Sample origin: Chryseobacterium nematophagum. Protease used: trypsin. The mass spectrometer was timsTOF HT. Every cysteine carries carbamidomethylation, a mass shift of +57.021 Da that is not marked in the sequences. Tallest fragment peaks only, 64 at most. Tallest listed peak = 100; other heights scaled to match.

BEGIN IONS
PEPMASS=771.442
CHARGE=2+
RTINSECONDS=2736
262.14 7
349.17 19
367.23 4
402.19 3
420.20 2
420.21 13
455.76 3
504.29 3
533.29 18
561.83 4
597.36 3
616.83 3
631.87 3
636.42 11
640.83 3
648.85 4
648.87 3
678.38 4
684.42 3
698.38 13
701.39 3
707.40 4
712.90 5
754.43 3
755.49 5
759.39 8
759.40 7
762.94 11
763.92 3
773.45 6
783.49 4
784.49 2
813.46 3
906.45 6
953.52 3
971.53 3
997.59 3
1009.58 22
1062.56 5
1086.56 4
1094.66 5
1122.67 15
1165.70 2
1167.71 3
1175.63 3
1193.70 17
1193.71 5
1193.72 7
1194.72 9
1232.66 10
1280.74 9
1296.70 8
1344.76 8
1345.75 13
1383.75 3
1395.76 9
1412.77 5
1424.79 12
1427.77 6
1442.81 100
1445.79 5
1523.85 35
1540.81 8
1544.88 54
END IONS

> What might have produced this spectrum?
1. VPIGIRFPELASDK 0.99

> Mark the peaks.
y2 262.14 | y3 349.17 | y4 420.21 | y5 533.29 | y7 759.39 | y8 906.45 | y9 1062.56 | y10 1175.63 | y11 1232.66 | y11++ 616.83 | y12 1345.75 | y13 1442.81 | b4 367.23 | b6 636.42 | b7 783.49 | b9 1009.58 | b10 1122.67 | b10++ 561.83 | b11 1193.70 | b11++ 597.36 | b12 1280.74 | b13 1395.76 | b13++ 698.38 | y4-H2O 402.19 | y13-H2O 1424.79 | y13-H2O++ 712.90 | b12-H2O++ 631.87 | a7 755.49 | internal PIGIRF 684.42